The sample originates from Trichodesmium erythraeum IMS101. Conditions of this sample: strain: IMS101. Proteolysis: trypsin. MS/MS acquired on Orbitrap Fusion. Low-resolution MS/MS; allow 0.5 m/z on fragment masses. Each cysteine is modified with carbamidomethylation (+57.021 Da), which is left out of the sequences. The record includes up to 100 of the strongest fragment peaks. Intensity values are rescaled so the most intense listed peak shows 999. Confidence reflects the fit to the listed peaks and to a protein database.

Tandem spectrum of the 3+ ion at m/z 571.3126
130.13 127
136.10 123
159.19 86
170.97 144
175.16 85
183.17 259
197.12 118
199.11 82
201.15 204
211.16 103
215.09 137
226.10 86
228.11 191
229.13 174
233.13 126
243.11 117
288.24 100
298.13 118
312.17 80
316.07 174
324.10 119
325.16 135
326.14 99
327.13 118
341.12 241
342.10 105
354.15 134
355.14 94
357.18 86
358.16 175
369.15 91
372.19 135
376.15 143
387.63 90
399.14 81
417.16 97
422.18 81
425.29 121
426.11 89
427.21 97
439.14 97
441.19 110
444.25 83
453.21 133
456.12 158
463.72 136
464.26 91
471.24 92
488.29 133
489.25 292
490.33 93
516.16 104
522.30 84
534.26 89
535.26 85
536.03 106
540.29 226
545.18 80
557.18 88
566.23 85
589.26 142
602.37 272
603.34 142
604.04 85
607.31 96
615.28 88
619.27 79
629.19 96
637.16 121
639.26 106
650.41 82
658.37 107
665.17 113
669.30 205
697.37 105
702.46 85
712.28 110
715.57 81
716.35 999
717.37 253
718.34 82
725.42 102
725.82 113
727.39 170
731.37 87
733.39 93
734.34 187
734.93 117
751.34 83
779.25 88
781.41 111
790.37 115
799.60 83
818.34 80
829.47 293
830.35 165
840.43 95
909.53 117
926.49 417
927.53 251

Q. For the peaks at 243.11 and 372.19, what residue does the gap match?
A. A difference of 129.08 is observed; it matches glutamate (E), residue mass 129.04.

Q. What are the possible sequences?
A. ELEVESVPLNLLNSR
Match confidence: confident

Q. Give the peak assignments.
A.
  175.16 y1
  376.15 y3
  489.25 y4
  602.37 y5
  716.35 y6
  829.47 y7
  926.49 y8
  463.72 y8²⁺
  243.11 b2
  372.19 b3
  471.24 b4
  725.82 b13²⁺
  358.16 y3-H2O
  354.15 b3-H2O
  453.21 b4-H2O
  215.09 a2
  669.30 b6-H2O or b12²⁺
  490.33 y4 isotope
  603.34 y5 isotope
  717.37 y6 isotope
  830.35 y7 isotope
  927.53 y8 isotope

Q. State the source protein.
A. Biotin synthase (bioB, Q10YQ3), residues 262 to 276.

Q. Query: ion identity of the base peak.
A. What appears at m/z 716.35 is y6, namely the last 6 residues (NLLNSR), charge 1+.

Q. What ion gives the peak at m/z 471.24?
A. Ion: b4. m/z: 471.24. Corresponds to the first 4 residues (ELEV), charge 1+.